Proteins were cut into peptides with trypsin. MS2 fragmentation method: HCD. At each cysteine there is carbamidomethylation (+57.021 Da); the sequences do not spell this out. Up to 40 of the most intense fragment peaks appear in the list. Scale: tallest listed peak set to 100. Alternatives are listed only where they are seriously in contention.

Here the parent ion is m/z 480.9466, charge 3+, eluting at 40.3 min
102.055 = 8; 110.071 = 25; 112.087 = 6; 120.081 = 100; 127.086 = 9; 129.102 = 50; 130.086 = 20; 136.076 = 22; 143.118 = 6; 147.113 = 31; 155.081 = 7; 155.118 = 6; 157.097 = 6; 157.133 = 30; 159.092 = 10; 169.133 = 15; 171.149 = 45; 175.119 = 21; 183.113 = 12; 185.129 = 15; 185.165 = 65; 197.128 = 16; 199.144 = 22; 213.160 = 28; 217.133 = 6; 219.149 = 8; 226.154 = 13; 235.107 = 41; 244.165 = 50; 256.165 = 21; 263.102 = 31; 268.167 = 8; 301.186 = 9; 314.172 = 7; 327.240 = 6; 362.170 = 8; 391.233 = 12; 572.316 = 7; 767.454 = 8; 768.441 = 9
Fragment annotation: 147.113 (y1); 301.186 (y3); 572.316 (y5); 768.441 (y7); 199.144 (b2); 314.172 (b3); 129.102 (y1-H2O); 130.086 (y1-NH3); 171.149 (a2); 362.170 (int. VDF); 112.087 (Imm-R-NH3); 120.081 (Imm-F)
Rank 1: VVDFVIPVN[Deamidated]RPGK
Match confidence: 0.95
Other possibilities: none
Theoretical neutral mass: 1439.8137 Da
Share of listed intensity explained: 38%
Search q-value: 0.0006
Neutral mass: 1439.818 Da
Order taken from the database: F4-I6, P7-V8, N9-R10, P11-G12